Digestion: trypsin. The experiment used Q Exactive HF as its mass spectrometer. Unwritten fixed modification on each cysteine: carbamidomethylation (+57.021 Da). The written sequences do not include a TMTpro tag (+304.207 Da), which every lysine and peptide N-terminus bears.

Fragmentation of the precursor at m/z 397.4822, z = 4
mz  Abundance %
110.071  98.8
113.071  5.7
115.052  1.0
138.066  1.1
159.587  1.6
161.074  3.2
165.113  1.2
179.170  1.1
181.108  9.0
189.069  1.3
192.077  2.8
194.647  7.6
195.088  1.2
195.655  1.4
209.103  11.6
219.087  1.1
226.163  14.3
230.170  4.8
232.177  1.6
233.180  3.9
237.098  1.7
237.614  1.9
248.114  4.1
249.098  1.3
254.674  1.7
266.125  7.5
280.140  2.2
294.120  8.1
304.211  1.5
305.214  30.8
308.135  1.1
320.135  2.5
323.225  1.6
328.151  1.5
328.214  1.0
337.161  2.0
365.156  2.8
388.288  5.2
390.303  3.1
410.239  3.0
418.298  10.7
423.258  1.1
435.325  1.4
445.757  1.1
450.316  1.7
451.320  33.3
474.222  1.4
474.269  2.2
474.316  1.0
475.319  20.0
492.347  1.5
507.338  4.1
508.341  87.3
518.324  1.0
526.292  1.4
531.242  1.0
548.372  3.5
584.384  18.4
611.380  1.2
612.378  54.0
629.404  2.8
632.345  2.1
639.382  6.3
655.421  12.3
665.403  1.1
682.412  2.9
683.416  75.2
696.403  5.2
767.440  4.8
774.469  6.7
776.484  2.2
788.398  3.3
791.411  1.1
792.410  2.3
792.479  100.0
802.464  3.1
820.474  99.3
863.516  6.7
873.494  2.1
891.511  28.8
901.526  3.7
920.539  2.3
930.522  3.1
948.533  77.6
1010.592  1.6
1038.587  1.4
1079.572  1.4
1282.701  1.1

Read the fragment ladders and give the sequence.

The precursor, m/z 397.4822 with charge state 4+, has neutral mass 1585.900 Da.

y ladder (C-terminus first), start = water + proton (19.018):
y1 451.320: +432.302 = K(+304.21)
y2 508.341: +57.021 = G
y3 639.382: +131.041 = M
y4 696.403: +57.021 = G
y5 767.440: +71.037 = A
What is left from the last y ion to MH+: 819.47 = a gap of unknown composition

Reading from the N-terminal end, the b series starts at a proton (1.007):
b1 418.298: +417.291 = L/I with the terminal +304.21
b2 475.319: +57.021 = G
b3 612.378: +137.059 = H
b4 683.416: +71.038 = A
b5 820.474: +137.058 = H
b6 891.511: +71.037 = A
b7 948.533: +57.022 = G
b8 1079.572: +131.039 = M
The gap from the last b ion to the whole peptide (MH+, less water) is 489.32, which corresponds to maybe G + K(+304.21); order not shown

Match: LGHAHAGMGK, calculated mass 1585.901 Da. The masses do not tell L from I, so that choice is not read from the ladders.

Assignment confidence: 99%
Interpreted peaks: imm. H 110.071, int GM-28 161.074, int HA-28 181.108, int GM 189.069, int GH 195.088, int HA 209.103, y1^2+ 226.163, y2^2+ 254.674, int GHA 266.125, int AHA 280.140, tag ion 305.214, int AHAG 337.161, a1 390.303, b1 418.298, y1 451.320, b2 475.319, y2 508.341, a3 584.384, b3 612.378, y3 639.382, a4 655.421, b4-18 665.403, b4 683.416, y4 696.403, y5 767.440, a5 792.479, b5-18 802.464, b5 820.474, a6 863.516, b6-18 873.494, b6 891.511, a7 920.539, b7-18 930.522, b7 948.533, b8 1079.572